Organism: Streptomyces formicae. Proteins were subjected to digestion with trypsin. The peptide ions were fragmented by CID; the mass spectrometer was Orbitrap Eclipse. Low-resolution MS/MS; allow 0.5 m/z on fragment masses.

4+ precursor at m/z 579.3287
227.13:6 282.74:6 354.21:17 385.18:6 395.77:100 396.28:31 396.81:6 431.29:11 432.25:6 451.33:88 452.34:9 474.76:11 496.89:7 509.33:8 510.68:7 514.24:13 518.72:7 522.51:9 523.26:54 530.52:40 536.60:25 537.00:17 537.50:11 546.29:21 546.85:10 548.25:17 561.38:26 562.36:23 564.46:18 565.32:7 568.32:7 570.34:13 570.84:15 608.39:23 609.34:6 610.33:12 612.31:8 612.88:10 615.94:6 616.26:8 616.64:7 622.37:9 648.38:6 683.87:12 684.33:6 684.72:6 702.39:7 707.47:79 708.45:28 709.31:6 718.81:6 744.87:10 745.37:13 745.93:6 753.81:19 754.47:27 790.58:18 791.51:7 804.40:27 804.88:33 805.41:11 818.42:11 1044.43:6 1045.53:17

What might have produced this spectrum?
1. [+304.2071]-GFVVPTDAAGFSAPEIK[+304.2071], 0.99

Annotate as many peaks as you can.
m/z 282.74: y2 2+
m/z 395.77: y4 2+
m/z 431.29: y5 2+
m/z 451.33: y1
m/z 452.34: y1 isotope
m/z 509.33: b2
m/z 546.29: b8 2+
m/z 564.46: y2
m/z 565.32: y2 isotope
m/z 608.39: b3
m/z 609.34: b3 isotope
m/z 610.33: b10 2+
m/z 612.31: y9 2+
m/z 683.87: b11 2+
m/z 707.47: b4
m/z 708.45: b4 isotope
m/z 790.58: y4
m/z 791.51: y4 isotope
m/z 804.88: y13 2+

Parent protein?
Glutaryl-CoA dehydrogenase (KY5_1637c, A0A291Q586), residues 198 to 214.